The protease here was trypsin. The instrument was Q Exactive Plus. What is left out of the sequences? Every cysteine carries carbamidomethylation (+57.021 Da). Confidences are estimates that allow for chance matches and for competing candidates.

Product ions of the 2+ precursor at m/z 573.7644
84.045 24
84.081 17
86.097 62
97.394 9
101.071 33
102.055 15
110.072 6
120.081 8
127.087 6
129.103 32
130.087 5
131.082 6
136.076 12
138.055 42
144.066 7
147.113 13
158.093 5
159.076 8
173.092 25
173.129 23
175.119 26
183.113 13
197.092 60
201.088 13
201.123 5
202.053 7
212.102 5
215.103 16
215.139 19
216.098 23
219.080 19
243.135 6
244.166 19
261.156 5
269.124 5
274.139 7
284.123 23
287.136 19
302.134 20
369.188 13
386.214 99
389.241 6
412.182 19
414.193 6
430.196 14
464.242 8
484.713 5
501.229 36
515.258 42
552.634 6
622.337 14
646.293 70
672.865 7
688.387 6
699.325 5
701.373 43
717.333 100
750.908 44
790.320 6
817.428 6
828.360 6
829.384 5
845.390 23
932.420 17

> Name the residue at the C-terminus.
Arginine (R)

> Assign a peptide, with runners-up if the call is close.
[Acetyl]-TASQAMEPNR (0.99)

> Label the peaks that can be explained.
{"84.05": "imm. E-H2O", "101.07": "imm. Q", "102.06": "imm. E", "131.08": "int AS-CO", "144.07": "b1", "158.09": "y1-NH3", "159.08": "int AS", "175.12": "y1", "197.09": "b2-H2O", "212.10": "int PN", "215.10": "b2", "216.10": "int SQ", "269.12": "int ASQ-H2O", "274.14": "a3", "284.12": "b3-H2O", "287.14": "int ASQ", "302.13": "b3", "369.19": "y3-NH3", "386.21": "y3", "412.18": "b4-H2O", "414.19": "y7-H2O^2+", "430.20": "b4", "501.23": "b5", "515.26": "y4", "646.29": "y5", "699.33": "y6-H2O", "717.33": "y6", "828.36": "y7-NH3", "845.39": "y7", "932.42": "y8"}

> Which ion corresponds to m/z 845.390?
Identity of m/z 845.390: y7 - the last 7 residues (QAMEPNR), charge 1+.

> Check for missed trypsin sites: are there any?
No.

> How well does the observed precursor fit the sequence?
A theoretical m/z of 573.7640 puts the error at +0.6 ppm.